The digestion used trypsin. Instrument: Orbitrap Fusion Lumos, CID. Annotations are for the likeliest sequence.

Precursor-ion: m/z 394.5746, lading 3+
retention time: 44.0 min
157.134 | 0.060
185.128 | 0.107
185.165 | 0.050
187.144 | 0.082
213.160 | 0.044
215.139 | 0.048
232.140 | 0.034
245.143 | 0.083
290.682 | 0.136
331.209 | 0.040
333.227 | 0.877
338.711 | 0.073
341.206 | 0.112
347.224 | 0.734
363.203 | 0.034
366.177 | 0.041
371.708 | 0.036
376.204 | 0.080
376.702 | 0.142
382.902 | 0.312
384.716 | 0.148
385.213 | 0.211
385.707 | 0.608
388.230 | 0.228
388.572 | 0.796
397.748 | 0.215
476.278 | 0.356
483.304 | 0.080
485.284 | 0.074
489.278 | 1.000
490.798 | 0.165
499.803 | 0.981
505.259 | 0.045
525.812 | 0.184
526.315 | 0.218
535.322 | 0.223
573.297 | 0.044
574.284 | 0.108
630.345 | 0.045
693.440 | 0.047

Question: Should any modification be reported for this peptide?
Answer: No reportable modification.

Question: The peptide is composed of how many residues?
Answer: Residue count: 11.

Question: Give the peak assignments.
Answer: 185.165 a2; 187.144 internal LT-CO; 213.160 b2; 215.139 internal LT; 232.140 y2; 245.143 y5++; 290.682 b5++; 331.209 y3; 338.711 b6-NH3++; 341.206 y7-H2O++; 347.224 b6++; 388.230 y4; 388.572 precursor-H2O+++; 397.748 b7++; 476.278 y9-H2O++; 483.304 b4; 485.284 y9++; 489.278 y5; 525.812 y10-H2O++; 526.315 y10-H2O++ isotope; 693.440 b6

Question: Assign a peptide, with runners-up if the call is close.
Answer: IVRNPLTGVGR (secure, 99%)

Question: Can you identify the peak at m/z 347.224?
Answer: The peak at m/z 347.224 is assigned to b6++, which represents the first 6 residues (IVRNPL), charge 2+.

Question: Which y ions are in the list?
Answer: y2, y3, y4, y5 and y9.